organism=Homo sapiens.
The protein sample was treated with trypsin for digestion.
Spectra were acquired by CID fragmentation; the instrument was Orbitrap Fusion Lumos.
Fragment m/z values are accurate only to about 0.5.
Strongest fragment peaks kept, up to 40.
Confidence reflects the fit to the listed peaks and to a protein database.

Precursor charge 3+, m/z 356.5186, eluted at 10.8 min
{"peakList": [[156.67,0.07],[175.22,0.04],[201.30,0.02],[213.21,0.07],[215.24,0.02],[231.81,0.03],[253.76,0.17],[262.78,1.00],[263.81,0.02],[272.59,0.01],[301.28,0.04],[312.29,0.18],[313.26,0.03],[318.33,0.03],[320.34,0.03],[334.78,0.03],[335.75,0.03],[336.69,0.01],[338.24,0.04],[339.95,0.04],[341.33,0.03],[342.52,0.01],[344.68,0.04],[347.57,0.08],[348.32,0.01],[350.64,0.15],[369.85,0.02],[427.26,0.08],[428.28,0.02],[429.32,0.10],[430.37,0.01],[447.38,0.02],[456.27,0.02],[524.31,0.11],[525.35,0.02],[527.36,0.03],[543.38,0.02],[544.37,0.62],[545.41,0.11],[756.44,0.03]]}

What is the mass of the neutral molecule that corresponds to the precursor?
1066.534 Da = 3 × (m/z − 1.00728).

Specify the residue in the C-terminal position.
Arginine, written R.

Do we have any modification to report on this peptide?
Yes. To be listed: a TMT 6/10/11-plex tag on the N-terminus.

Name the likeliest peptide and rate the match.
1. [TMT6plex]-AQDPDHR: 99%

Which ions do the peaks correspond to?
175.22 y1 | 312.29 y2 | 156.67 y2²⁺ | 427.26 y3 | 524.31 y4 | 262.78 y4²⁺ | 320.34 y5²⁺ | 301.28 b1 | 429.32 b2 | 544.37 b3 | 756.44 b5 | 253.76 y4-H2O²⁺ | 527.36 b3-NH3 | 350.64 precursor-H2O³⁺ | 428.28 y3 iso1 | 430.37 b2 iso1 | 525.35 y4 iso1 | 545.41 b3 iso1

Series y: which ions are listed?
y1, y2, y3, y4 and y5.

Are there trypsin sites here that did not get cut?
The peptide contains none.

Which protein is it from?
Ceramide transfer protein (CERT1, Q9Y5P4), residues 99 to 105.